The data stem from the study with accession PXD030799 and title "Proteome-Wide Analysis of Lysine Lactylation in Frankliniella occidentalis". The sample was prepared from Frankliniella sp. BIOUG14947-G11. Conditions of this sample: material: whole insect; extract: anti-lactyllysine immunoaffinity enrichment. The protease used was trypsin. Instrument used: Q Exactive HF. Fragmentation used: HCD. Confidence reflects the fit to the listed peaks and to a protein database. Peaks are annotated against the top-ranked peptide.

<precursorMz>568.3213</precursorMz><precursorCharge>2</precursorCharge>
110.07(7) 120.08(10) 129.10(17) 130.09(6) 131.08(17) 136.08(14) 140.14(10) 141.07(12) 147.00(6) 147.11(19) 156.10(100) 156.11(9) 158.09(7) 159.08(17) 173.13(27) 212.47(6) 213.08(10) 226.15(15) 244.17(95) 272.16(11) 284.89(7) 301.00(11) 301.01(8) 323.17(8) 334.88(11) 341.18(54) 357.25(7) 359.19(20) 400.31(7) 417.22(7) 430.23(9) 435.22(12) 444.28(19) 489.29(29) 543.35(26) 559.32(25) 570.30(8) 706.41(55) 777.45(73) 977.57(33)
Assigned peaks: y1 = 147.11; y2 = 244.17; y3 = 357.25; y4 = 444.28; y5 = 543.35; y6 = 706.41; y7 = 777.45; y8 = 977.57; y8²⁺ = 489.29; b2 = 159.08; b3 = 359.19; b4 = 430.23; y1-H2O = 129.10; y1-NH3 = 130.09; y2-H2O = 226.15; b2-H2O = 141.07; b3-H2O = 341.18; a2 = 131.08; prec-H2O²⁺ = 559.32; internal-K(+72.02)A = 272.16; internal-K(+72.02)AY = 435.22; Imm-Y = 136.08
Plausible peptides:
#1 GTK(+72.02)AYVSLPK	90%
Modifications: lactylation on K3
Theoretical neutral mass: 1134.6285 Da
Share of listed intensity explained: 69%
Backbone bonds with an ion: 8 of 9
Neutral mass: 1134.628 Da
Order taken from the database: G1-T2